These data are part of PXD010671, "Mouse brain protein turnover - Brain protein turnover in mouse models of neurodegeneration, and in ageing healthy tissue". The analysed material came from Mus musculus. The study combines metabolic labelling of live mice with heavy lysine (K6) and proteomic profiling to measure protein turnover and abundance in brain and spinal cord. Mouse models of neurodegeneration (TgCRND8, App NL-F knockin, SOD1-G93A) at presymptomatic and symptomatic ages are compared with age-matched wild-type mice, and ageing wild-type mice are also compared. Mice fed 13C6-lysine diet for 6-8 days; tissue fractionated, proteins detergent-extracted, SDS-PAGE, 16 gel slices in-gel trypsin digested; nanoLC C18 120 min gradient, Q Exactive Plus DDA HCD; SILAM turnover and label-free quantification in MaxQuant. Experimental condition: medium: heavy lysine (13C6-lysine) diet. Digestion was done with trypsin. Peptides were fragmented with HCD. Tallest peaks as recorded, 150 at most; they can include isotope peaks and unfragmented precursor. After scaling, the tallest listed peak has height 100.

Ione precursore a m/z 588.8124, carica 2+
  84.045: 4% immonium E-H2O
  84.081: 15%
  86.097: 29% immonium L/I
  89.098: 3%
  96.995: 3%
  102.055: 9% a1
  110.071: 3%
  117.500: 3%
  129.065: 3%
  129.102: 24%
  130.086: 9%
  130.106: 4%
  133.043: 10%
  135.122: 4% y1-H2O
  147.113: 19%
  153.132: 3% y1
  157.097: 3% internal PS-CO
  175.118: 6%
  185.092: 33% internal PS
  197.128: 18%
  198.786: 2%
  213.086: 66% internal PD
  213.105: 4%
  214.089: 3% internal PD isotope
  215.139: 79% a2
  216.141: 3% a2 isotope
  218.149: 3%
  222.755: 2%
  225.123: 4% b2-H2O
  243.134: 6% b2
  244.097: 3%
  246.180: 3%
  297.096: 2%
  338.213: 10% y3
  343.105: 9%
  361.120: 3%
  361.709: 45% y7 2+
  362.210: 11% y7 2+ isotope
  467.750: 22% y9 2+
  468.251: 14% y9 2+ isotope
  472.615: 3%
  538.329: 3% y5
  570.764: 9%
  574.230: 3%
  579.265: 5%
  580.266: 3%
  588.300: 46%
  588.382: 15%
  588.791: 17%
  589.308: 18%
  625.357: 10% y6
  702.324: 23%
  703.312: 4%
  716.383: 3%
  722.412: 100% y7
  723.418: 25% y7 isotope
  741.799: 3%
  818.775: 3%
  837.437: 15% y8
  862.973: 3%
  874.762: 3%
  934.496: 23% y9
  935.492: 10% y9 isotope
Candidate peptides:
#1 EIPDPSSINAK(+6.02) (firm)
Bonds covered: 7 of 10 | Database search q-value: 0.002 | Observed mass: 1175.610 Da